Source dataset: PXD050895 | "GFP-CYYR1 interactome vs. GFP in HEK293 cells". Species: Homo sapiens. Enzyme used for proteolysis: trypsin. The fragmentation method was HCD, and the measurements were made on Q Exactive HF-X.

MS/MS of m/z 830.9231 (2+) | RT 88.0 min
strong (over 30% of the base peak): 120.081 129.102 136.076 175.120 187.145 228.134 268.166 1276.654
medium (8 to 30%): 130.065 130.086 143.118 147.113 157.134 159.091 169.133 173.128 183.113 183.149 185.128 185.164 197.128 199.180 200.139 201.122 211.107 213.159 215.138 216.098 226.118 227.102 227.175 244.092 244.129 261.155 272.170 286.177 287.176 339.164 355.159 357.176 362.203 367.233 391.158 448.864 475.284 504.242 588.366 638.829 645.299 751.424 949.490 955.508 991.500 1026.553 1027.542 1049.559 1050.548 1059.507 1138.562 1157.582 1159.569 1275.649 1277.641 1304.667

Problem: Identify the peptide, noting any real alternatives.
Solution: LNEFMAGFYIITNK
Confidence: very strong
Other possibilities: none found

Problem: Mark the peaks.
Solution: 129.102 (y1-H2O+), 120.081 (F immonium), 136.076 (Y immonium), 228.134 (b2+), 357.176 (b3+), 362.203 (y3+), 147.113 (y1+), 1026.553 (y9+), 955.508 (y8+), 130.086 (y1-NH3+), 261.155 (y2+), 211.107 (b2-NH3+), 1157.582 (y10+), 200.139 (a2+), 339.164 (b3-H2O+), 391.158 (internal-NEF), 475.284 (y4+), 1304.667 (y11+), 244.129 (y2-NH3+), 588.366 (y5+), 751.424 (y6+), 504.242 (b4+)

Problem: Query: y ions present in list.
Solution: y1, y2, y3, y4, y5, y6, y8, y9, y10 and y11.

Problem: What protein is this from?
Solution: Structural maintenance of chromosomes protein 4 (SMC4, Q9NTJ3), residues 1132 to 1145.